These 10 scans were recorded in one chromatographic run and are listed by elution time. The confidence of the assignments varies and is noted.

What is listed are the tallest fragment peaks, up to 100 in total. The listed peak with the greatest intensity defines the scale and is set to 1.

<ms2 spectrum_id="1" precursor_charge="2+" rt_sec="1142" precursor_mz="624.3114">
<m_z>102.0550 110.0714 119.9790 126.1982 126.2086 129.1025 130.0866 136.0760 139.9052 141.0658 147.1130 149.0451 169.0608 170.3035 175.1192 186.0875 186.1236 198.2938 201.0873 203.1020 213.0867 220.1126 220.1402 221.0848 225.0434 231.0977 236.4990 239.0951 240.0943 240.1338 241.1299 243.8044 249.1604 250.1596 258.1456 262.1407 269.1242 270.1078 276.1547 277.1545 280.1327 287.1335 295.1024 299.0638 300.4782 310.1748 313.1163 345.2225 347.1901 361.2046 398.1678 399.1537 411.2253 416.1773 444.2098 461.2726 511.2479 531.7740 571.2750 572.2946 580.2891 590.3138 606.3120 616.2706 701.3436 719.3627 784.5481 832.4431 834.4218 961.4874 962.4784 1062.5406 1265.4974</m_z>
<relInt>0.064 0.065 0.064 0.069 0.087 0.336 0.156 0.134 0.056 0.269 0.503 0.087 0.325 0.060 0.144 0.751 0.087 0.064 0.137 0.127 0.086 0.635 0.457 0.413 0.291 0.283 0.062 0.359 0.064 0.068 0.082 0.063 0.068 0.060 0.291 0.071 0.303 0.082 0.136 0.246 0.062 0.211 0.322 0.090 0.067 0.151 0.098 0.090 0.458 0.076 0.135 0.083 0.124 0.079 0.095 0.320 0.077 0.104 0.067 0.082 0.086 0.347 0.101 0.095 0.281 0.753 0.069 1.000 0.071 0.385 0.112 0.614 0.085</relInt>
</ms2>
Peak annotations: y1 +K (147.1130); y2 +E (276.1547); y3 +K[Carbamidomethyl] (461.2726); y4 +E (590.3138); y5 +E (719.3627); y6 +L (832.4431); y7 +E (961.4874); y8 +T (1062.5406); y8²⁺ (531.7740); b2 +AN (186.0875); b3 +T (287.1335); b4 +E (416.1773); y1-H2O (129.1025); y1-NH3 (130.0866); y2-H2O (258.1456); y5-H2O (701.3436); b2-NH3 (169.0608); b3-H2O (269.1242); b3-NH3 (270.1078); b4-H2O (398.1678); b4-NH3 (399.1537); b5-H2O (511.2479); int. TE-CO (203.1020); int. TE-H2O (213.0867); int. TE (231.0977); int. EEK[Carbamidomethyl] (444.2098); immonium E (102.0550)
Putative peptide: ANTELEEK[Carbamidomethyl]EK - fair, 75% / other - speculative, 25%

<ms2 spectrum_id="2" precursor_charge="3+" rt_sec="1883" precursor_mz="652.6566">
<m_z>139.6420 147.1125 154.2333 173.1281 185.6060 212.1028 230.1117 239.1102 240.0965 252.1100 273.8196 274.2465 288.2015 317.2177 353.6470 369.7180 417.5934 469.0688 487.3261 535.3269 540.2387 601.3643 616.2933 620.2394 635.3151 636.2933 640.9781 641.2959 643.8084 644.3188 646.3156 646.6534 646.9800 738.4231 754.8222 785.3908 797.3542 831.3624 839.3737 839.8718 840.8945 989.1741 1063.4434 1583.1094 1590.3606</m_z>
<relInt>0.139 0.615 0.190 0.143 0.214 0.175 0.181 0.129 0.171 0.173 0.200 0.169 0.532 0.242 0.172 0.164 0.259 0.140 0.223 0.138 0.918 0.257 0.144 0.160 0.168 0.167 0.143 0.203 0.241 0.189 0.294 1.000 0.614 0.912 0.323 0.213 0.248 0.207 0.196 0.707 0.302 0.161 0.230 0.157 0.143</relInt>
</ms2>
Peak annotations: y1 +K (147.1125); y3 +GI (317.2177); y5 +GI (487.3261); y6 +N (601.3643); y7 +H (738.4231); y7²⁺ (369.7180); y14²⁺ (785.3908); b2-H2O (240.0965); b5-NH3 (620.2394); b6-H2O²⁺ (353.6470); b9-NH3 (1063.4434); b13-NH3²⁺ (754.8222); b15-H2O²⁺ (839.3737); b15-NH3²⁺ (839.8718); a2 (230.1117); precursor-H2O³⁺ (646.3156); precursor-NH3³⁺ (646.6534); int. HN (252.1100)
Putative peptide: QEQHNSINEHHNGIGIK via the M+1 peak - good, 90%
PTMs: none; Monoisotopic mass: 1953.9405 Da; Order not shown by the fragments: Q1-Q3, H4-H10, G13-I14, G15-I16

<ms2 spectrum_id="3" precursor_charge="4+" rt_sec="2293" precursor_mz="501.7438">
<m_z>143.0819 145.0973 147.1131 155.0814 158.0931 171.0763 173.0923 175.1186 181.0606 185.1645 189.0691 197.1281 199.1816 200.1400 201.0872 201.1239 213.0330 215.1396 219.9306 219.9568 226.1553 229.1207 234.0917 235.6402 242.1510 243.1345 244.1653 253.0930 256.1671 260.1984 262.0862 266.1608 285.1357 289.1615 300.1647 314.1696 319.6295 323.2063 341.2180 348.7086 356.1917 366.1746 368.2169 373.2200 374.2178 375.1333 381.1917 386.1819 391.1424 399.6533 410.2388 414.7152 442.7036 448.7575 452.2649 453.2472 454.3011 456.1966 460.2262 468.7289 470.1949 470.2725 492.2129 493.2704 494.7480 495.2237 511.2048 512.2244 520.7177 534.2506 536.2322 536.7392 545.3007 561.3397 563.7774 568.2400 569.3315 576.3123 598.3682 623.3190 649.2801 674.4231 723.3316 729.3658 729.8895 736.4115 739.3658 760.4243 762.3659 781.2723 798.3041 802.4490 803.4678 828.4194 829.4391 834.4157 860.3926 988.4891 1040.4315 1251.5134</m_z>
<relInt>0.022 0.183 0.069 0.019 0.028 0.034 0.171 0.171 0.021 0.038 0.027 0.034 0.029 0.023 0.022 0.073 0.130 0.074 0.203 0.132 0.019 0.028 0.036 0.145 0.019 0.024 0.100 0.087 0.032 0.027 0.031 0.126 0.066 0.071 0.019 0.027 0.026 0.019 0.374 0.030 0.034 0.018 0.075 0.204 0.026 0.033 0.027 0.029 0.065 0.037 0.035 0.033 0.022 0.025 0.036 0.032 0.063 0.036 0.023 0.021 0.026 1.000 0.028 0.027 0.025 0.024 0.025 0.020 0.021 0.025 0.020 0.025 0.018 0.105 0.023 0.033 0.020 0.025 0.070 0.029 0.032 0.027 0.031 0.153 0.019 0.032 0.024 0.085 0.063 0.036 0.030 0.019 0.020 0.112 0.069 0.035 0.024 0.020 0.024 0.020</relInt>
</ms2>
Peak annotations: y1 +R (175.1186); y3 +PT (373.2200); y4 +P (470.2725); y4²⁺ (235.6402); y5 +K (598.3682); y6²⁺ +H (368.2169); b2 +C[Carbamidomethyl]T (262.0862); b6 (798.3041); b6²⁺ (399.6533); b7²⁺ +L (456.1966); b8 +E (1040.4315); b8²⁺ (520.7177); y1-NH3 (158.0931); y3-NH3 (356.1917); y4-H2O (452.2649); y4-NH3 (453.2472); b3-H2O (391.1424); a2 (234.0917); int. KPP (323.2063); int. DHK (381.1917); int. TFH (386.1819); int. HDLE (495.2237)
Putative peptide: C[Carbamidomethyl]TFHHDLELDHKPPTR via the M+1 peak - firm, 99%
PTMs: carbamidomethylation on C1; Monoisotopic mass: 2001.9479 Da; Order not shown by the fragments: C1-T2, F3-D6, L9-D10, P14-T15

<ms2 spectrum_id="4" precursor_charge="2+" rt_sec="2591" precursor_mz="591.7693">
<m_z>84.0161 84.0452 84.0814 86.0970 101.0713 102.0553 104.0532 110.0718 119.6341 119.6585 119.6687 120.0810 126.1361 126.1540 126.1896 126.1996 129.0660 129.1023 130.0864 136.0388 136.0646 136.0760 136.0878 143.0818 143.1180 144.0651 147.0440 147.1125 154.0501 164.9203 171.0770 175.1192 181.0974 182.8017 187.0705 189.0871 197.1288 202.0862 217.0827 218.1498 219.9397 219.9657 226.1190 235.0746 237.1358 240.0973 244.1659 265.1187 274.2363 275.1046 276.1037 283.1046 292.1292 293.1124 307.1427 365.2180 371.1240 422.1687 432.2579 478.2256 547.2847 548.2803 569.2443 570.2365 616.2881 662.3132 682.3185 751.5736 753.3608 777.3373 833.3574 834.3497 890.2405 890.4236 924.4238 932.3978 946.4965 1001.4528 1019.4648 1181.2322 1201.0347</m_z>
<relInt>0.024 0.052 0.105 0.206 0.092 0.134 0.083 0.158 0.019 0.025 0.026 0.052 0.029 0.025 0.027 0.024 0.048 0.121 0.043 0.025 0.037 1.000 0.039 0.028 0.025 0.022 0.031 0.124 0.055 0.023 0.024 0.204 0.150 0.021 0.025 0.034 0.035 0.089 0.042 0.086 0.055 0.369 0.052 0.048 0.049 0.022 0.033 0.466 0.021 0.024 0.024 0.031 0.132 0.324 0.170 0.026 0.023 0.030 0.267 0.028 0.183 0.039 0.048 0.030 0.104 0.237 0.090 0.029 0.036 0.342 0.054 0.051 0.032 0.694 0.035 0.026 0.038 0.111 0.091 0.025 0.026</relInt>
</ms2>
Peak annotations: y1 +K (147.1125); y2 +C[Carbamidomethyl] (307.1427); y3 +D (422.1687); y4 +F (569.2443); y5 +I (682.3185); y6 +A (753.3608); y8 +GN (924.4238); b2 +AG (129.0660); y1-H2O (129.1023); y1-NH3 (130.0864); b3-H2O (240.0973); a2 (101.0713); immonium E-H2O (84.0452); immonium K-NH3 (84.0814); immonium L/I (86.0970); immonium E (102.0553); immonium F (120.0810)
Putative peptide: AGEGNAIFDC[Carbamidomethyl]K via the M+1 peak - good, 90%
PTMs: carbamidomethylation on C10; Monoisotopic mass: 1180.5183 Da; Order not shown by the fragments: A1-G2, G4-N5

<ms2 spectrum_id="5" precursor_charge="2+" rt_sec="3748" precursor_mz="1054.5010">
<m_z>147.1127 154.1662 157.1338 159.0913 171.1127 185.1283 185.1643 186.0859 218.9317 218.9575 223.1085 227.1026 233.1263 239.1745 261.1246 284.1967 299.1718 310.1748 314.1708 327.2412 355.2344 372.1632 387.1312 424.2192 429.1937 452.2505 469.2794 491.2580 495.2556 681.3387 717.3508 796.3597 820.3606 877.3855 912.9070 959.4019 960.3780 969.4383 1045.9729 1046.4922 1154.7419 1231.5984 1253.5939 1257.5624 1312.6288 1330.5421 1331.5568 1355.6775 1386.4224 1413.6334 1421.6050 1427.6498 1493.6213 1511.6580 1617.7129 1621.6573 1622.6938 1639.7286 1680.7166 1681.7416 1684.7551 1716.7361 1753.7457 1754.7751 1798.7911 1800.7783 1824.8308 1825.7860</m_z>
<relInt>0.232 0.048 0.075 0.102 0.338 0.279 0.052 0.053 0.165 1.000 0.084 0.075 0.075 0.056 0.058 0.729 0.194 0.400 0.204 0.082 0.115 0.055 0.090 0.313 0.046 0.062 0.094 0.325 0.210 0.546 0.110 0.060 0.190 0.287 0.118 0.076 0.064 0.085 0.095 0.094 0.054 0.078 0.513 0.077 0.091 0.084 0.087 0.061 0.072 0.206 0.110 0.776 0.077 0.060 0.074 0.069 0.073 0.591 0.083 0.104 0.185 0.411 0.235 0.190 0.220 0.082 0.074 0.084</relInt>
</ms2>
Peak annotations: y1 +K (147.1127); y2 +Y (310.1748); y3 +N (424.2192); y4 +A (495.2556); y5 +W (681.3387); y6 +D (796.3597); y10 (1231.5984); y13 +PE[Cation:Na]C[Carbamidomethyl] (1639.7286); y13²⁺ (820.3606); y14 +N (1753.7457); y15 +A (1824.8308); y15²⁺ (912.9070); y16²⁺ +L (969.4383); b2 +AV (171.1127); b3 +L (284.1967); b4 +A (355.2344); b5 +N (469.2794); b7 +PE[Cation:Na] (717.3508); b8 +C[Carbamidomethyl] (877.3855); b12 (1312.6288); b13 +D (1427.6498); b15 +WA (1684.7551); b16 +N (1798.7911); y13-NH3 (1622.6938); b5-NH3 (452.2505); a4 (327.2412); precursor-NH3²⁺ (1045.9729); int. LA-CO (157.1338); int. LA (185.1283); int. AN (186.0859); int. LAN (299.1718); int. WAN (372.1632); immonium W (159.0913)
Putative peptide: AVLANPEC[Carbamidomethyl]PPQIDWANYK and a sodium ion in place of a proton (+21.982 Da), position not fixed by the fragments - good, 90%

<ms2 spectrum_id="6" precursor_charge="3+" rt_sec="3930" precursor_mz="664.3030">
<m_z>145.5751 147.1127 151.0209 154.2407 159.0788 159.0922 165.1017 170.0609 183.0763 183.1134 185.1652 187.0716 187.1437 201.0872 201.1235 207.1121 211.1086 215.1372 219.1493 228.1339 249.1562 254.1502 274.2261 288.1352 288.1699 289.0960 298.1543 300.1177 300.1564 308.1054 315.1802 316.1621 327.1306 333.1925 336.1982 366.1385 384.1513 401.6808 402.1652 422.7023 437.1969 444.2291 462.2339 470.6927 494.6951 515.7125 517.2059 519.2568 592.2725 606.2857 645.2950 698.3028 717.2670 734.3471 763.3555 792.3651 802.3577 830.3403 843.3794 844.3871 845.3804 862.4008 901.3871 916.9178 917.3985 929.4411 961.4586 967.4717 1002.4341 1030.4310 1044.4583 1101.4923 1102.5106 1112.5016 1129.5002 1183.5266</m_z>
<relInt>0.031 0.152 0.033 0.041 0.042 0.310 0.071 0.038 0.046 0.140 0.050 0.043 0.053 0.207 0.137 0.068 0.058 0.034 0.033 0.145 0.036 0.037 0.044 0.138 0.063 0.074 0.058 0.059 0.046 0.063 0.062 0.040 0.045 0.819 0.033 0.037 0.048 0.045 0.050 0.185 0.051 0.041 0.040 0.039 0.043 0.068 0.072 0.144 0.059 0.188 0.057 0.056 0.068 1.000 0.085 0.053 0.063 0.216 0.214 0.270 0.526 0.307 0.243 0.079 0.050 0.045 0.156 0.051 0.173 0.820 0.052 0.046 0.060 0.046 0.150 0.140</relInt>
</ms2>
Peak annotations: y1 +K (147.1127); y2 +W (333.1925); y3 +E (462.2339); y4 +G (519.2568); y5 +S (606.2857); y7 +AG (734.3471); y8 +Q (862.4008); y9 +V (961.4586); y10 +E[Cation:Na] (1112.5016); y11 +A (1183.5266); y11²⁺ (592.2725); y14²⁺ +QTI (763.3555); y15²⁺ +C[Carbamidomethyl] (843.3794); y16²⁺ +F (916.9178); b2 +AS (159.0788); b9 (1030.4310); b10 +V (1129.5002); y2-H2O (315.1802); y2-NH3 (316.1621); y3-H2O (444.2291); y6-H2O (645.2950); y8-H2O (844.3871); y8-NH3 (845.3804); y8-H2O²⁺ (422.7023); b3-H2O (288.1352); a9 (1002.4341); int. GE (187.0716); int. TI-CO (187.1437); int. TI (215.1372); int. VQ (228.1339); int. C[Carbamidomethyl]Q (289.0960); int. FC[Carbamidomethyl] (308.1054); immonium W (159.0922)
Putative peptide: ASFC[Carbamidomethyl]QTIAEVQAGSGEWK + a sodium ion in place of a proton (+21.982 Da) (site open) - good, 90%

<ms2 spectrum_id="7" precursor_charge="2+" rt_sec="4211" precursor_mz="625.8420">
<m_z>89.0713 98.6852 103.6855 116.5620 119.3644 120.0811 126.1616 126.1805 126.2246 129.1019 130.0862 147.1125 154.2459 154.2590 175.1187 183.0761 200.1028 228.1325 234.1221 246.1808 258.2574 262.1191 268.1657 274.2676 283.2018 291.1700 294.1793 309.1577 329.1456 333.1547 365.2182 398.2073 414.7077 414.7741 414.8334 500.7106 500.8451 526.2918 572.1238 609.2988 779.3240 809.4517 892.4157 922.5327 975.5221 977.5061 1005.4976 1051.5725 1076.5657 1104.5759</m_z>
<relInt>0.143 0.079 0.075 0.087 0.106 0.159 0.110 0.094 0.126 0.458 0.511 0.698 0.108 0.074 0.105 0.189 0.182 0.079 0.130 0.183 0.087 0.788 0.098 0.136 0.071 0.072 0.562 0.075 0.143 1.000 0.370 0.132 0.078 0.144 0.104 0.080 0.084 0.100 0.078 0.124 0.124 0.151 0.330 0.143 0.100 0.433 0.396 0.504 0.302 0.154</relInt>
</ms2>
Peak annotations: y1 +K (147.1125); y2 +V (246.1808); y6 (809.4517); y7 +L (922.5327); y8 +E (1051.5725); y8²⁺ (526.2918); b2 +AQ (200.1028); b3 +E (329.1456); b6 +LWE[Cation:Na] (779.3240); b7 +L (892.4157); b8 +I (1005.4976); b9 +V (1104.5759); y1-H2O (129.1019); y1-NH3 (130.0862); b2-NH3 (183.0761); a8 (977.5061); a9 (1076.5657)
Putative peptide: AQELWELIVK + a sodium ion in place of a proton (+21.982 Da) (site open) - good, 90%

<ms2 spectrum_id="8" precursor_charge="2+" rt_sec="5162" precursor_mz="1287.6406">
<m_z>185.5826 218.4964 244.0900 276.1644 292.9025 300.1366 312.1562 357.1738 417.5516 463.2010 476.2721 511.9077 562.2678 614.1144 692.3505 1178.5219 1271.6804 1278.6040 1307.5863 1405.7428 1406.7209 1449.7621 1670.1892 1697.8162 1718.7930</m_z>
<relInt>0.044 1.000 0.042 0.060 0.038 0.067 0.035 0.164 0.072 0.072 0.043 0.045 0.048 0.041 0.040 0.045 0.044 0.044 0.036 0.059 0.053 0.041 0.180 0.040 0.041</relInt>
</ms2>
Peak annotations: y12 (1405.7428); y14 +YE (1697.8162); b2 +NE (244.0900); b3 +L (357.1738); precursor-NH3²⁺ (1278.6040)
Putative peptide: NELVLFC[Carbamidomethyl]YEPYDELVLMQLGK via the M+1 peak - tentative, 60% / other - tentative, 40%

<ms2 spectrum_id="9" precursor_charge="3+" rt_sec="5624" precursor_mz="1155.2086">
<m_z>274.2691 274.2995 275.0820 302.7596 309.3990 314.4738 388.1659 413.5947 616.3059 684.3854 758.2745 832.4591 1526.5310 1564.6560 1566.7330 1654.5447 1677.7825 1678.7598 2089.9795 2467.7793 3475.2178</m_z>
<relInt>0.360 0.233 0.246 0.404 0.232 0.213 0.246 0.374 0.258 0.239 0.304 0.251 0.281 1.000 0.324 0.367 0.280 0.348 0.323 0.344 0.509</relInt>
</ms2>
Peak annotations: y6 (684.3854); y13 (1564.6560); y14 +I (1677.7825); y18 (2089.9795); b3 +INC[Carbamidomethyl] (388.1659)
Putative peptide: INC[Carbamidomethyl]NIC[Carbamidomethyl]DQILEGLELIDDEC[Carbamidomethyl]DVFGIHMVK via the M+1 peak - tentative, 55% / other - tentative, 45%

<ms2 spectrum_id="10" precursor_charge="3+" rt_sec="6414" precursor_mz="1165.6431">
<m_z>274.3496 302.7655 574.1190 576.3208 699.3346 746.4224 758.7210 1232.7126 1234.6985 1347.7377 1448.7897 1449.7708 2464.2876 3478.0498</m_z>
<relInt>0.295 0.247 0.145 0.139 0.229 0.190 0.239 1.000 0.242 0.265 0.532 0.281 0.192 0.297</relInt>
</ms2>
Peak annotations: y11 (1232.7126); y12 +D (1347.7377); y13 +T (1448.7897); b6 (699.3346); int. PFFAI (576.3208)
Putative peptide: NDLENILPFFAIGLLYVLTDPAAFLAINLFR via the M+1 peak - tentative, 60% / other - tentative, 40%

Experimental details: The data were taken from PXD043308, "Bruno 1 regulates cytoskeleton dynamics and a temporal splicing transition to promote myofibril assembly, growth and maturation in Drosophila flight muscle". The sample was obtained from Drosophila melanogaster. The sample: material: flight muscle. The proteins were cleaved with trypsin. The peptide ions were fragmented by HCD; the mass spectrometer was Q Exactive HF.